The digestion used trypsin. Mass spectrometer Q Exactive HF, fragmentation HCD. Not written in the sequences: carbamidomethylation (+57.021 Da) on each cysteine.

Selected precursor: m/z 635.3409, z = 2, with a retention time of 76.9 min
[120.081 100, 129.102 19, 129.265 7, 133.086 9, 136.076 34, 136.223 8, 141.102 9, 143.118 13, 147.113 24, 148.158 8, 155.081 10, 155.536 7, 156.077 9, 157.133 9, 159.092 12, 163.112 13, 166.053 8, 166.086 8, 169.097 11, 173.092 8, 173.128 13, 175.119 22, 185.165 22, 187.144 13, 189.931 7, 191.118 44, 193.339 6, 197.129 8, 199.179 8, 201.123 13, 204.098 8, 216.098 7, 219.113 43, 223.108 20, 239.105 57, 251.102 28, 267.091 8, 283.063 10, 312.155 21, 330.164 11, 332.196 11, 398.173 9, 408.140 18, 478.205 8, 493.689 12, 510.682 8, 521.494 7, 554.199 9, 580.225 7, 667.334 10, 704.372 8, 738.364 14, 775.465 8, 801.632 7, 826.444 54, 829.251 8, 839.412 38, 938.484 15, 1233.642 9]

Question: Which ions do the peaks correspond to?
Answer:
* 147.113 = y1
* 667.334 = y5
* 738.364 = y6
* 839.412 = y7
* 938.484 = y8
* 219.113 = b2
* 332.196 = b3
* 129.102 = y1-H2O
* 191.118 = a2
* 408.140 = internal YED
* 120.081 = imm. F
* 136.076 = imm. Y

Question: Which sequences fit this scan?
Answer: FALVTAYEDIK
How sure: secure, 99%